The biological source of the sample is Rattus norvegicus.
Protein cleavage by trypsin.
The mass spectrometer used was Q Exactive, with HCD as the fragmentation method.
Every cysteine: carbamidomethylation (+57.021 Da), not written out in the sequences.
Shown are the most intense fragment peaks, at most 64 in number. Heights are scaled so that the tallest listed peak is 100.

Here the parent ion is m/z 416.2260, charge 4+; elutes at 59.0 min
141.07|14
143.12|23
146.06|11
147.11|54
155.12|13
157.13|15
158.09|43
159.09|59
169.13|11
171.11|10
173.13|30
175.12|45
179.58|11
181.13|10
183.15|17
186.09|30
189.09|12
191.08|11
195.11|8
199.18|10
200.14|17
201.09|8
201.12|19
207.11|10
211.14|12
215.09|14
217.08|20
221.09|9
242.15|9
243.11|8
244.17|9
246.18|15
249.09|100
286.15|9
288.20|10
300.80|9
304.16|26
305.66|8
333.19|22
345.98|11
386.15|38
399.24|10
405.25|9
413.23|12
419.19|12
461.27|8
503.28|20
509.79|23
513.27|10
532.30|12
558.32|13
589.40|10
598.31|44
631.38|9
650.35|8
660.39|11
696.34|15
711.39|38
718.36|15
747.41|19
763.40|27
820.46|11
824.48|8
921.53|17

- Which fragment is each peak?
  175.12: y1 +R; 413.23: y3 +HT; 207.11: y3^2; 598.31: y5 +GQ; 711.39: y6 +L; 824.48: y7 +L; 921.53: y8 +P; 461.27: y8^2; 509.79: y9^2 +P; 558.32: y10^2 +P; 158.09: y1-NH3; 191.08: a2; 405.25: internal PPPL

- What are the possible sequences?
  MSEAKPPPLLGQHTR
Confidence: 99%